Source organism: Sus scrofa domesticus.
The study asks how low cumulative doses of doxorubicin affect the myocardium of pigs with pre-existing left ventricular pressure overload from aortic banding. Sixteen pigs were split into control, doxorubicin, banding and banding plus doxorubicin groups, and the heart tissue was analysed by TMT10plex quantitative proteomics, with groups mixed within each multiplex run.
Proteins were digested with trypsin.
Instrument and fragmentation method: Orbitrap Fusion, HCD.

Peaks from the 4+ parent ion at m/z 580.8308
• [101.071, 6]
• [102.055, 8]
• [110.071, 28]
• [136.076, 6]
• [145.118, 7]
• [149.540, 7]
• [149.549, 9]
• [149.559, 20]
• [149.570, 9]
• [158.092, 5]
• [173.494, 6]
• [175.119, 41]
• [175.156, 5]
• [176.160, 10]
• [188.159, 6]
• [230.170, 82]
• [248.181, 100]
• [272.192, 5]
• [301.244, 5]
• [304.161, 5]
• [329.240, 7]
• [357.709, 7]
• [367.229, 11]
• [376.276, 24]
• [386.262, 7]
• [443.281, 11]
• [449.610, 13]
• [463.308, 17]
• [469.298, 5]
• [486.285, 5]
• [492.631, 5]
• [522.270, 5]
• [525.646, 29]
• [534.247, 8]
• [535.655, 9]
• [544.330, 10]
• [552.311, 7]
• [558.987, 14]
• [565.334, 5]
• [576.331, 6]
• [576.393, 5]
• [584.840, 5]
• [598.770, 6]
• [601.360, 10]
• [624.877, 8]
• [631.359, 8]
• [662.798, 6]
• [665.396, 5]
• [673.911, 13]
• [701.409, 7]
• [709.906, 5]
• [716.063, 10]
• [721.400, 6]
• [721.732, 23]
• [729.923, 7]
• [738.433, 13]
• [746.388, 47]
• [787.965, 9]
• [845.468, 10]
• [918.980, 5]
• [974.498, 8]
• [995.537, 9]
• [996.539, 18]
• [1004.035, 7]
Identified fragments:
102.06	imm E
158.09	y1-NH3
175.12	y1
230.17	cleaved tag
301.24	a1
329.24	b1
386.26	b2
443.28	b3
449.61	y7+++
492.63	y8+++
525.65	y9+++
544.33	b4
576.33	precursor-H2O++++
631.36	b5
665.40	y7-NH3++
673.91	y7++
716.06	b14+++
729.92	y8-NH3++
738.43	y8++
746.39	b6
787.97	y9++
974.50	b8
996.54	y14++
Leading candidate: (tmt)-VGGTSDVEVNEK(tmt)K(tmt)DR [99%]
Modified residues: a TMT 6/10/11-plex tag on the N-terminus, a TMT 6/10/11-plex tag on K12 and a TMT 6/10/11-plex tag on K13
Elemental formula: C90[13C]12H173N24[15N]3O33
Calculated mass: 2319.3003 Da
Share of listed intensity explained: 44%
Observed mass: 2319.294 Da
Stretches of unproven order: V9-D14